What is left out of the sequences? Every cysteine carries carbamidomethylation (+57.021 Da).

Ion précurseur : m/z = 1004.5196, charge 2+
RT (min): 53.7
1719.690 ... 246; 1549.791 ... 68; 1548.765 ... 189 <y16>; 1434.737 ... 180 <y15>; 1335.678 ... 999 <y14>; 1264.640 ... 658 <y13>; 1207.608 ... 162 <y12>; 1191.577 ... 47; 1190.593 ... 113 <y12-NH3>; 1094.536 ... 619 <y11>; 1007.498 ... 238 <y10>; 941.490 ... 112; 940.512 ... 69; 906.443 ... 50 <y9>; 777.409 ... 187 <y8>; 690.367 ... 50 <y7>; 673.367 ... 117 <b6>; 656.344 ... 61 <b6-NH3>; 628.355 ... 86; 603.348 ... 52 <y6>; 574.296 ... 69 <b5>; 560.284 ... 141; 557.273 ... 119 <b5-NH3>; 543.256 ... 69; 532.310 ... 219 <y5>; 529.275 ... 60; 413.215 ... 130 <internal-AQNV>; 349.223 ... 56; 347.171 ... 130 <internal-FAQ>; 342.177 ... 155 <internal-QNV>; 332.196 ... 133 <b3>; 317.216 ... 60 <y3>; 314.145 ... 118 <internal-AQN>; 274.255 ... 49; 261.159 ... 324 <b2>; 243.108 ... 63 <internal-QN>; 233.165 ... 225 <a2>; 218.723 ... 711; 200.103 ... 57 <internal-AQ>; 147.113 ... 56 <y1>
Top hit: IFAQNVAGLSTESSASQAVK
P(correct): 99%
Close rivals: nothing close
PTMs: none | Taxon: Drosophila melanogaster | Measured neutral mass: 2007.025 Da

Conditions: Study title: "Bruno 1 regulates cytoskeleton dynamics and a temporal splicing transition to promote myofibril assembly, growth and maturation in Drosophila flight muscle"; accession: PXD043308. The biological material was derived from Drosophila melanogaster. Recorded for this sample: material: flight muscle. Proteins were digested with trypsin. Fragmentation was carried out by HCD, with Q Exactive HF as the instrument.